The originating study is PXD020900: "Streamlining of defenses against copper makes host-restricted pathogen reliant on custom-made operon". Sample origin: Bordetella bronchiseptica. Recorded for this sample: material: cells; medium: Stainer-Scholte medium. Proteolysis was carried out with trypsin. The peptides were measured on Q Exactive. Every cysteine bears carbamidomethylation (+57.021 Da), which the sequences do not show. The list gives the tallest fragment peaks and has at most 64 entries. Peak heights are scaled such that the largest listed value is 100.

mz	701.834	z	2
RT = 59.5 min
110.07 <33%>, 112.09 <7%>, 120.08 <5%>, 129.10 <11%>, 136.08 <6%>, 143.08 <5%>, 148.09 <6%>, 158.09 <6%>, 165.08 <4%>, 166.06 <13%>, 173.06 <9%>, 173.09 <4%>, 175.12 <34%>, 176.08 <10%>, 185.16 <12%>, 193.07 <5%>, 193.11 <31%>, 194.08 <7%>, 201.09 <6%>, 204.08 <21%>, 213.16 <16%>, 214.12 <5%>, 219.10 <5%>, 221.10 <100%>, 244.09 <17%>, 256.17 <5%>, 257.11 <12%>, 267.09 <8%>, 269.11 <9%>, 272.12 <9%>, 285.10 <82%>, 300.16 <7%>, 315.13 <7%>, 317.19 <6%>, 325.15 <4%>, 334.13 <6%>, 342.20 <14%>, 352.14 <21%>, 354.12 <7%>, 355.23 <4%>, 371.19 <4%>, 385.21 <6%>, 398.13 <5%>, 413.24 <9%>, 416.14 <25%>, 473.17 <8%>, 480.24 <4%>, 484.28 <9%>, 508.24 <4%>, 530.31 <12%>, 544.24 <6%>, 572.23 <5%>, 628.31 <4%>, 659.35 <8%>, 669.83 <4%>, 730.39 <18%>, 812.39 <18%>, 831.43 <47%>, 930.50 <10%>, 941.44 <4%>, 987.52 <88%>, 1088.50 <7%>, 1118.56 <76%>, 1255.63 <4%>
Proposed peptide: M(ox)HMGVTAENVAAR, 99%
Modified residues: oxidation on M1
From protein: Acetyl-CoA C-acyltransferase (L490_3211, A0ABR4R9I9)
Location: 155-167
Precursor neutral mass: 1401.653 Da
Order not fixed by the main ion series: N9-V10
What each peak is: [(110.07, "Imm-H"), (112.09, "Imm-R-NH3"), (143.08, "internal-AA"), (158.09, "y1-NH3"), (173.09, "internal-TA"), (175.12, "y1"), (201.09, "internal-AE"), (214.12, "internal-NV"), (221.10, "b2-CH4SO"), (244.09, "internal-EN"), (257.11, "a2"), (267.09, "b2-H2O"), (269.11, "internal-HM"), (285.10, "b2"), (315.13, "internal-AEN"), (317.19, "y3"), (352.14, "b3-CH4SO"), (398.13, "b3-H2O"), (416.14, "b3"), (473.17, "b4"), (508.24, "b5-CH4SO"), (530.31, "y5"), (544.24, "a5"), (572.23, "b5"), (628.31, "y12^2"), (659.35, "y6"), (669.83, "parent-CH4SO^2"), (730.39, "y7"), (831.43, "y8"), (930.50, "y9"), (987.52, "y10"), (1118.56, "y11"), (1255.63, "y12")]